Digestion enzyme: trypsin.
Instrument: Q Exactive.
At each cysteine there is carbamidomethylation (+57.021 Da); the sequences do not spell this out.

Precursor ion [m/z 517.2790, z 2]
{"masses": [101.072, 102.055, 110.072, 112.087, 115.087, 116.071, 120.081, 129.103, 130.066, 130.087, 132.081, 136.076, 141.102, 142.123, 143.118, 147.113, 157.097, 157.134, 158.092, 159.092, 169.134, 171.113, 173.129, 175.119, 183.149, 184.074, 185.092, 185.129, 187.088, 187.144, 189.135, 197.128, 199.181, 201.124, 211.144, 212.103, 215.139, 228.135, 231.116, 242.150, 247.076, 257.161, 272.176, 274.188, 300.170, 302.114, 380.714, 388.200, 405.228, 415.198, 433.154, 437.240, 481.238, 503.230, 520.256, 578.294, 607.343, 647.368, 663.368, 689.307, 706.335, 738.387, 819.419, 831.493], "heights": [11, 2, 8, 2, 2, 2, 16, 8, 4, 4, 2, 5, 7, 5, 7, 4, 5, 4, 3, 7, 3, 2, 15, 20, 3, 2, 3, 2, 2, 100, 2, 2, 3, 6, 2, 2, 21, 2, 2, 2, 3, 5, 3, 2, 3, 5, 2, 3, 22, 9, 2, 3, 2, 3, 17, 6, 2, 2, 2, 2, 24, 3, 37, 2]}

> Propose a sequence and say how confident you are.
TILWDMVR - 0.99

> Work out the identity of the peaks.
187.144 = a2, 819.419 = y6, 706.335 = y5, 405.228 = y3, 215.139 = b2, 175.119 = y1, 520.256 = y4, 415.198 = LWD internal, 159.092 = imm. W, 302.114 = WD internal, 257.161 = y2-17, 247.076 = DM internal, 503.230 = y4-17, 158.092 = y1-17, 272.176 = LW-28 internal, 388.200 = y3-17, 300.170 = LW internal, 231.116 = MV internal, 197.128 = b2-18, 274.188 = y2, 433.154 = WDM internal, 689.307 = y5-17, 112.087 = imm. R-17

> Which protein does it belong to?
Uncharacterized protein (NCU06102, Q7S5I5), residues 196 to 203.

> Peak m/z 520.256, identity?
For m/z 520.256, the assignment is y4: the last 4 residues (DMVR), charge 1+.

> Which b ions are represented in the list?
b2.